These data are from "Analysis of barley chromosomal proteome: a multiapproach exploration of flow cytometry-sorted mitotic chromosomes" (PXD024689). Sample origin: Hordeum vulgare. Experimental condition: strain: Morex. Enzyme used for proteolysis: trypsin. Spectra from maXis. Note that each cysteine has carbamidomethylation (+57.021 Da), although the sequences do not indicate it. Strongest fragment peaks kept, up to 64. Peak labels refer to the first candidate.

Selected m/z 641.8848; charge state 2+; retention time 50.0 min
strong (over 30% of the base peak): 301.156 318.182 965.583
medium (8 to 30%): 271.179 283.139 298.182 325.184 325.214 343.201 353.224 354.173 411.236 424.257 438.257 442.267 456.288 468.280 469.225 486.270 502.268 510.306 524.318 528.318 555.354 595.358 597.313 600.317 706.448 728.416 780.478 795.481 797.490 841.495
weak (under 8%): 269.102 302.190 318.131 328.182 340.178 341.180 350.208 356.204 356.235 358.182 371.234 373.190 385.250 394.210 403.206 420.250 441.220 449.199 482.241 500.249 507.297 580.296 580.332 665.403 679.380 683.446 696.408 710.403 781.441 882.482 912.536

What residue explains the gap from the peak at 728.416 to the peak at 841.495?
The match is leucine or isoleucine (L/I): gap 113.079, residue mass 113.084.

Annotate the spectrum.
318.182  y_2
486.270  y_4
600.317  y_5
728.416  y_6
841.495  y_7
912.536  y_8
507.297  y_9++
371.234  b_4
442.267  b_5
555.354  b_6
683.446  b_7
797.490  b_8
965.583  b_10
353.224  b_4-H2O
424.257  b_5-H2O
780.478  b_8-NH3
411.236  internal-KNPA
469.225  internal-NPAW

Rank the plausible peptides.
AVVTALKNPAWL (99%)

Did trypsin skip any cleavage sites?
Number missed: 1, directly after K7.